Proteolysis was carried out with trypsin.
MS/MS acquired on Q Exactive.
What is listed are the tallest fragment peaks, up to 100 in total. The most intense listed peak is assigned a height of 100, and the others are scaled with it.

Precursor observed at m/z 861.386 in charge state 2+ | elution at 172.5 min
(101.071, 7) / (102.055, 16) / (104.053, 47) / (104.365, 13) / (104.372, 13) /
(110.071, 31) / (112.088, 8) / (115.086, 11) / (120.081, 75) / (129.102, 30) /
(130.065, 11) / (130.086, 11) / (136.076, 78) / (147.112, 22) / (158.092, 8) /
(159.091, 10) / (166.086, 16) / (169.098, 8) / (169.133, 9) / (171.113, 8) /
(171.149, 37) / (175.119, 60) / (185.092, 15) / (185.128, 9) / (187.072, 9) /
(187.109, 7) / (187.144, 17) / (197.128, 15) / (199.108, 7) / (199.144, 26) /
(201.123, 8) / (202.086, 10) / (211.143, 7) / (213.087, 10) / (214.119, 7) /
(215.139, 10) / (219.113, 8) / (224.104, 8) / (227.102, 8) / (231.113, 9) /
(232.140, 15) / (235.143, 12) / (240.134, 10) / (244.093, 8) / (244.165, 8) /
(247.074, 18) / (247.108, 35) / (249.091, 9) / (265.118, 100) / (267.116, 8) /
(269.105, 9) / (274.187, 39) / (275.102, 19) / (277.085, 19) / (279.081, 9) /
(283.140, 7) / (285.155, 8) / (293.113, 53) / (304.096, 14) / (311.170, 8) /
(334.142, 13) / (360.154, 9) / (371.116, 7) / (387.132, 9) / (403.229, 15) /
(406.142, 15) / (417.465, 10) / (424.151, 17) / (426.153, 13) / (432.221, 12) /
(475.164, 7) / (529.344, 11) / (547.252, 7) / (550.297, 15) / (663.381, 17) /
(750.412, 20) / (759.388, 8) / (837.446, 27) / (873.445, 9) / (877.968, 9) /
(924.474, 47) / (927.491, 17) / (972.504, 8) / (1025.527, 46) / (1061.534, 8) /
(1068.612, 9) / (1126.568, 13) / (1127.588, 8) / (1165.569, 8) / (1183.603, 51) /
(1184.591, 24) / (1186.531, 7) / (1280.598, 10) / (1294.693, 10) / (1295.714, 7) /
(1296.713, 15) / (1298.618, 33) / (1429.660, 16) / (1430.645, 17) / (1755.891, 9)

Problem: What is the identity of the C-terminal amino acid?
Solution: Arginine [R].

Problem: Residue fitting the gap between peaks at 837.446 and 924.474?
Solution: The step is 87.028; serine (S) has residue mass 87.032 and matches it.

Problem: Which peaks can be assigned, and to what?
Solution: y1 +R (175.119), y2 +V (274.187), y3 +E (403.229), y4 +F (550.297), y5 +L (663.381), y6 +S (750.412), y7 +S (837.446), y8 +S (924.474), y9 +T (1025.527), y10 +T (1126.568), y11 +G (1183.603), y12 +D (1298.618), y13 +M (1429.660), b2 +EY (293.113), b3 +M (424.151), y1-17 (158.092), y12-18 (1280.598), b2-18 (275.102), b3-18 (406.142), a1 (102.055), a2 (265.118), internal SL (201.123), internal MD (247.074), internal MDG (304.096), imm(M) (104.053), imm(R-17) (112.088), imm(F) (120.081), imm(Y) (136.076)

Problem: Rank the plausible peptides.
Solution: EYMDGTTSSSLFEVR
Confidence in the match: 99%
Lower-ranked matches: none found